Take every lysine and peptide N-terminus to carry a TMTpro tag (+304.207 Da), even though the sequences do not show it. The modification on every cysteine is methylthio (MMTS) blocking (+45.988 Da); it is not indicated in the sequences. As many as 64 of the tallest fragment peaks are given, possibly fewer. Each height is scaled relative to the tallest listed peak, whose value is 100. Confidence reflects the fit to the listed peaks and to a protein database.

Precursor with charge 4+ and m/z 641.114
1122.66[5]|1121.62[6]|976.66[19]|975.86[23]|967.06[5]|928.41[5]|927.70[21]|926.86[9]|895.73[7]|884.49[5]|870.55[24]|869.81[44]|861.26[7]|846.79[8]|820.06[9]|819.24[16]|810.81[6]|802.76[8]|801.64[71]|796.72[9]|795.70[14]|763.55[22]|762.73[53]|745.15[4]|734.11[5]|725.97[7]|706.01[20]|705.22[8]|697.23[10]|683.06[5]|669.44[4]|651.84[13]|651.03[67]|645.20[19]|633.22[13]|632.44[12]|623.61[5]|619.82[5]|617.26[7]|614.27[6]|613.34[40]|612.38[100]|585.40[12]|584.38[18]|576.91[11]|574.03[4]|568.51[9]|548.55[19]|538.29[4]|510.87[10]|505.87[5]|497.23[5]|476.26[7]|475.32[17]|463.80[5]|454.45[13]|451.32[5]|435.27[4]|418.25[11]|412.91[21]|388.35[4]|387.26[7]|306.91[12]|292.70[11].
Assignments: 612.38 is b3+; 651.03 is y14+++; 762.73 is y10++; 869.81 is y12++; 613.34 is b3+ iso1; 975.86 is y14++; 412.91 is b5++; 548.55 is y6++; 584.38 is a3+; 475.32 is b2+; 819.24 is y11++; 306.91 is b3++; 576.91 is b8++; 418.25 is b1+; 926.86 is y13++; 705.22 is y9++; 387.26 is y3+; 476.26 is b2+ iso1; 734.11 is b11++; 669.44 is b10++
Best match: LGHPDTLNQGEFKELVR
Confidence in the match: confident
Calculated mass: 2560.4259 Da
Intensity explained: 51%
Bond coverage: 11 of 16
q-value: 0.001
Measured neutral mass: 2560.427 Da

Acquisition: Taxon: Homo sapiens. Streptavidin pull-down of biotinylated proteins, on-bead LysC/trypsin digestion, TMTpro 16-plex labelling, high-pH reversed-phase fractionation into 5 fractions; nanoLC C18 on Orbitrap Fusion Lumos, SPS-MS3 reporter quantitation. Experimental condition: strain: neuroblastoma cell line expressing inducible ALK-BirA*; material: cells; extract: streptavidin pull-down of biotinylated proteins. The peptides result from digestion with trypsin. Acquisition: CID on Orbitrap Fusion Lumos. Low-resolution MS/MS; allow 0.5 m/z on fragment masses.